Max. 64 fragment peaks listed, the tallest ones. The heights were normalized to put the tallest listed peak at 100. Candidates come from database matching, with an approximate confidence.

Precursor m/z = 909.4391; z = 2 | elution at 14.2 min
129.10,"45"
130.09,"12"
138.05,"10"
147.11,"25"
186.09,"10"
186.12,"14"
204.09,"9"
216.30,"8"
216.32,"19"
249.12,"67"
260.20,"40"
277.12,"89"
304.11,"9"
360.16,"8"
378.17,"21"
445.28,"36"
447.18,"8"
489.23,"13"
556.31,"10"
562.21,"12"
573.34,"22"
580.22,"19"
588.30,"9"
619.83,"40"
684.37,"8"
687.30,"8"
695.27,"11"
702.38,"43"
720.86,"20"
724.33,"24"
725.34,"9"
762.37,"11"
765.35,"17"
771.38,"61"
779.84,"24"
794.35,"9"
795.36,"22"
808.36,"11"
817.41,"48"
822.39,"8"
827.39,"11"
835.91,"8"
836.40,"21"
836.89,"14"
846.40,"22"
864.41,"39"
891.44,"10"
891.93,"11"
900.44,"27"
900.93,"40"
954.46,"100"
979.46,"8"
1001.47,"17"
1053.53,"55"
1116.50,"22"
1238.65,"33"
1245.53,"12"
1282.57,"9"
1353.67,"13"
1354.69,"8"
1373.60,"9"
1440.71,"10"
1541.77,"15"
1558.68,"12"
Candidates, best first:
#1 FETSDGKVHDEQGQLK, probability 99%
Formula: C77H120N22O29; Intensity explained: 81%; Bonds covered: 13 of 15; Taxon: Hermetia illucens; Observed mass: 1816.864 Da; Order not fixed by the main ion series: G6-K7, G13-Q14
Interpreted peaks:
129.10 y1-H2O
130.09 y1-NH3
147.11 y1
186.12 internal GK
249.12 a2
260.20 y2
277.12 b2
304.11 internal TSD
360.16 b3-H2O
378.17 b3
445.28 y4
447.18 b4-H2O
556.31 y5-NH3
562.21 b5-H2O
573.34 y5
580.22 b5
619.83 y11(2+)
684.37 y6-H2O
687.30 b12(2+)
702.38 y6
720.86 y13(2+)
762.37 y14-H2O(2+)
765.35 b7
771.38 y14(2+)
779.84 b14(2+)
817.41 y7
835.91 y15(2+)
846.40 b8-H2O
864.41 b8
900.44 precursor-H2O(2+)
900.93 precursor-NH3(2+)
954.46 y8
1001.47 b9
1053.53 y9
1116.50 b10
1238.65 y11
1245.53 b11
1353.67 y12
1373.60 b12
1440.71 y13
1541.77 y14
1558.68 b14

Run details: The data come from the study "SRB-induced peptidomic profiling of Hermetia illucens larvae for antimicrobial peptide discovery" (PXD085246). Taxon: Hermetia illucens. Sample conditions: material: whole larvae; time: fifth-instar larvae, 24 h after challenge; treatment: untreated control; extract: 8 M urea lysate, ultrafiltration filtrate (peptides). The peptides went into the measurement without being digested by a protease. Mass spectrometer Q Exactive HF-X, fragmentation HCD.